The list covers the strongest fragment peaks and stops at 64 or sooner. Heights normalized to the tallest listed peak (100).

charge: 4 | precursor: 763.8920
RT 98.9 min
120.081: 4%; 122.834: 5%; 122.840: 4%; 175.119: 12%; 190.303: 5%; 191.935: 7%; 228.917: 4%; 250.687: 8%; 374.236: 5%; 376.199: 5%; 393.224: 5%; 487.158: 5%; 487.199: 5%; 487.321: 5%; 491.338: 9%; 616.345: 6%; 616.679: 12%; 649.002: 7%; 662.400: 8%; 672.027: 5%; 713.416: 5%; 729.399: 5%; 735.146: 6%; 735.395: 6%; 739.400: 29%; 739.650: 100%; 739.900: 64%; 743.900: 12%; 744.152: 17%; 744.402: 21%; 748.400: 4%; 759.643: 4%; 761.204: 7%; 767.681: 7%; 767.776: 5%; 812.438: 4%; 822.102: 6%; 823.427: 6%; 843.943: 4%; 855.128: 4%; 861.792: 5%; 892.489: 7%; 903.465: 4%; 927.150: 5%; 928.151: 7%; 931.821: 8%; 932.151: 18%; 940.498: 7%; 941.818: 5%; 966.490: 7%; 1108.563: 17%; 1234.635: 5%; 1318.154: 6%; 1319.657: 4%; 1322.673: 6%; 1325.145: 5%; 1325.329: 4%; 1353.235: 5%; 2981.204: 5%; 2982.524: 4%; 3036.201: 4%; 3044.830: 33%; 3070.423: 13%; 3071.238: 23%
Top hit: (tmtpro)-S(ph)LPELDRDK(tmtpro)SDSETEGLVFAR (confidence 0.90)
Chemical formula: C116[13C]14H213N30[15N]4O47P
Theoretical neutral mass: 3051.5411 Da
Precursor mass error: -0.7 ppm
Bond coverage: 7 of 20
Organism: Mus musculus
Neutral mass: 3051.539 Da
Identified fragments: Imm-F at 120.08 | y1 at 175.12 | y3-NH3 at 376.20 | y3 at 393.22 | b2-H3PO4 at 487.32 | b11+++ at 649.00 | y6 at 662.40 | y15+++ at 672.03 | b4-H3PO4 at 713.42 | prec-H3PO4++++ at 739.40 | prec-H3PO4++++ isotope at 739.65 | prec-H3PO4++++ 2nd isotope at 739.90 | prec-NH3++++ at 759.64 | y19+++ at 823.43 | y8 at 892.49 | y10 at 1108.56 | y19++ at 1234.64

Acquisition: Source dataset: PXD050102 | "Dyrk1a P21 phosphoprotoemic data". The specimen is from Mus musculus. Sample conditions: material: whole brain; time: postnatal day 21; extract: phosphopeptide immunoaffinity enrichment. Proteins were proteolysed with trypsin. Precursors were fragmented using HCD; instrument: Orbitrap Fusion.